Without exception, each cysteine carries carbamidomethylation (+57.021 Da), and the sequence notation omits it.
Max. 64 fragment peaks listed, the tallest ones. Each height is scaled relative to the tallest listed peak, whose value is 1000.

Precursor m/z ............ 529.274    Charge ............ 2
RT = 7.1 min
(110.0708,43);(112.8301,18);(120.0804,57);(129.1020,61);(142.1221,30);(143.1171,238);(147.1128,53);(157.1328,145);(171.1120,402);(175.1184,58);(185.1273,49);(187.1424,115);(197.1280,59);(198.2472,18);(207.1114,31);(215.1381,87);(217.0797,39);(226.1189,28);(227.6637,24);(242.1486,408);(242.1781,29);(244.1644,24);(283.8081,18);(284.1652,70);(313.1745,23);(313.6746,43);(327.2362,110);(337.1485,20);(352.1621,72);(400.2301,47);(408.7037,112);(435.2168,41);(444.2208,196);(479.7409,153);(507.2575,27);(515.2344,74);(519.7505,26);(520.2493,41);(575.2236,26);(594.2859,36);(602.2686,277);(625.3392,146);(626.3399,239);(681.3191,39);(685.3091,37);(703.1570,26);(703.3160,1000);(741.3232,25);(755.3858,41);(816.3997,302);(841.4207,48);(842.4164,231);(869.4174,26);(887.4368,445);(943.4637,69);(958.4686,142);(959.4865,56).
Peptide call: VAAITSACHK - 0.99
Molecular formula: C44H76N14O14S
Monoisotopic mass: 1056.5386 Da
Share of listed intensity explained: 72%
Bond coverage: 7 of 9
From protein: Protein S100-P (S100P, P25815)
Position in protein: 78-87
Taxon: Homo sapiens
Measured neutral mass: 1056.533 Da
Assigned peaks:
H immonium: 110.0708
y1-H2O: 129.1020
a2: 143.1171
y1: 147.1128
int AI-CO: 157.1328
b2: 171.1120
int AI: 185.1273
int IT-CO: 187.1424
int IT-H2O: 197.1280
int IT: 215.1381
b3: 242.1486
y6++: 352.1621
y7++: 408.7037
y8-H2O++: 435.2168
y8++: 444.2208
y9++: 479.7409
y4: 515.2344
y5: 602.2686
y6-H2O: 685.3091
y6: 703.3160
y7: 816.3997
y8: 887.4368
y9: 958.4686

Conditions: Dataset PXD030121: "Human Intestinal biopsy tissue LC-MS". Sample origin: Homo sapiens. Sample conditions: material: colon biopsy tissue; clinical group: severe ulcerative colitis; treatment: none (no infliximab history). Enzyme: trypsin. Instrument = Orbitrap Exploris 480; fragmentation = HCD.